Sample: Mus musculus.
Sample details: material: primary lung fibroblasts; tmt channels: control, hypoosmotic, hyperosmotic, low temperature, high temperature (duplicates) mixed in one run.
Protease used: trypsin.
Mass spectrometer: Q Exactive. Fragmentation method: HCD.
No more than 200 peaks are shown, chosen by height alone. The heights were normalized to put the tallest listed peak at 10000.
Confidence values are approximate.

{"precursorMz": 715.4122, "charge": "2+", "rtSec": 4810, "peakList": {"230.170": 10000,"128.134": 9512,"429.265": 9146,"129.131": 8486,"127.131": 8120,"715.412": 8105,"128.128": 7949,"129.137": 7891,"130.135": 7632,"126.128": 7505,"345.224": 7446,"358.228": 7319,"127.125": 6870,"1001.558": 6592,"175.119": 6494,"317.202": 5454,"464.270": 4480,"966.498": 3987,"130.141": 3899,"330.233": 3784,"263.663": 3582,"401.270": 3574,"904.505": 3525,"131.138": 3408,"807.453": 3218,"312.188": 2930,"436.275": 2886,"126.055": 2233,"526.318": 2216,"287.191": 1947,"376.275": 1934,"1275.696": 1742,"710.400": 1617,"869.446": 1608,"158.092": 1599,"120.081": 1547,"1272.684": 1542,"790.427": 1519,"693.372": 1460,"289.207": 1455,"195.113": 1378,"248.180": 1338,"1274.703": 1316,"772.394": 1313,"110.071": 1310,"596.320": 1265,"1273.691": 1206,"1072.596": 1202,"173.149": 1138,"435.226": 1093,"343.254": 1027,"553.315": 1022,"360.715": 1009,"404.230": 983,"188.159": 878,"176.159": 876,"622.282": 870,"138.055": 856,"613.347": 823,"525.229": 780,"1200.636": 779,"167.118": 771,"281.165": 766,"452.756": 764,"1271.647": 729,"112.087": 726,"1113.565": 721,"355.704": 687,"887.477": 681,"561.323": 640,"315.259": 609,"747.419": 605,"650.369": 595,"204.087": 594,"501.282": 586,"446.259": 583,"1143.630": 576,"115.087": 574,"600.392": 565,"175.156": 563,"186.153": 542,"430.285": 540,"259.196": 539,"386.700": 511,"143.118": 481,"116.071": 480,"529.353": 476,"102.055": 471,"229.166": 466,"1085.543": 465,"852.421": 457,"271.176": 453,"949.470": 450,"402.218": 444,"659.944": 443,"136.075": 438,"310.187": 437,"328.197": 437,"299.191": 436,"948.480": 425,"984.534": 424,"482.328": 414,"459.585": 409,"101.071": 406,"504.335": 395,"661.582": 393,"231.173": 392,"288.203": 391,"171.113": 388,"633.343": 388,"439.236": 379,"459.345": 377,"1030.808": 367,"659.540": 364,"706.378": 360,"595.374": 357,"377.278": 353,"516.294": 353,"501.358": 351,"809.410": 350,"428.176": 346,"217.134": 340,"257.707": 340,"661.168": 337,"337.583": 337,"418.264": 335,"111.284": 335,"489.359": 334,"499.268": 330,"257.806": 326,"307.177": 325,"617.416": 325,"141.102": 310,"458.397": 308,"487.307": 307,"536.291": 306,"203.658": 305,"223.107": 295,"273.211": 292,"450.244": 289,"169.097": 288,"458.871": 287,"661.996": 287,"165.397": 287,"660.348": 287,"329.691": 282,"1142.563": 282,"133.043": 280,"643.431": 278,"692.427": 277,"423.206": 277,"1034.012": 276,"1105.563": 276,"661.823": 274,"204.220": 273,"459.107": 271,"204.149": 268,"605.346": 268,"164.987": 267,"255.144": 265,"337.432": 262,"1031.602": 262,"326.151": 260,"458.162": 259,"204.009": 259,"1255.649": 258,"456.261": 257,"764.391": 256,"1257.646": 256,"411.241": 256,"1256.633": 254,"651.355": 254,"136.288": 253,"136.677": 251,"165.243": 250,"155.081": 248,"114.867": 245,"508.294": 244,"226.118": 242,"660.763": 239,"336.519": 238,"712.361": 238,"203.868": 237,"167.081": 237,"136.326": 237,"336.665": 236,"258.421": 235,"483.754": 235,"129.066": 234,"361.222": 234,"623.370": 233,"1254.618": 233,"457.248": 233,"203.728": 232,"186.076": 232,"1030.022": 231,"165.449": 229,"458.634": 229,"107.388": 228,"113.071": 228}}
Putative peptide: [+229.1629]-GAAPPPPPPMIR
Chance of being right: 0.99
Molecular formula: C63[13C]4H109N16[15N]O15S; Calculated monoisotopic mass: 1428.8114 Da; Precursor error: -1.1 ppm; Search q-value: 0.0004; Source protein: WAS/WASL-interacting protein family member 2 (Wipf2, Q6PEV3); Precursor neutral mass: 1428.810 Da; Residues whose order the peaks leave open: P9-M10
Peak assignments:
175.119 y1 +R
288.203 y2 +I
516.294 y4 +PM
613.347 y5 +P
710.400 y6 +P
355.704 y6++
807.453 y7 +P
404.230 y7++
904.505 y8 +P
452.756 y8++
1001.558 y9 +P
501.282 y9++
1072.596 y10 +A
1143.630 y11 +A
287.191 b1 +[+229.1629]-G
358.228 b2 +A
429.265 b3 +A
526.318 b4 +P
623.370 b5 +P
158.092 y1-NH3
271.176 y2-NH3
402.218 y3-NH3
499.268 y4-NH3
596.320 y5-NH3
693.372 y6-NH3
790.427 y7-NH3
887.477 y8-NH3
984.534 y9-NH3
259.196 a1
330.233 a2
401.270 a3
595.374 a5
715.412 precursor++
141.102 AP-CO internal
167.118 PP-CO internal
169.097 AP internal
195.113 PP internal
326.151 PPM internal
423.206 PPPM internal
439.236 PPMI internal
536.291 PPPMI internal
633.343 PPPPMI internal
112.087 imm R-NH3
230.170 tag ion
126.128 reporter
127.125 reporter
127.131 reporter
128.128 reporter
128.134 reporter
129.131 reporter
129.137 reporter
130.135 reporter
130.141 reporter
131.138 reporter
231.173 tag ion 13C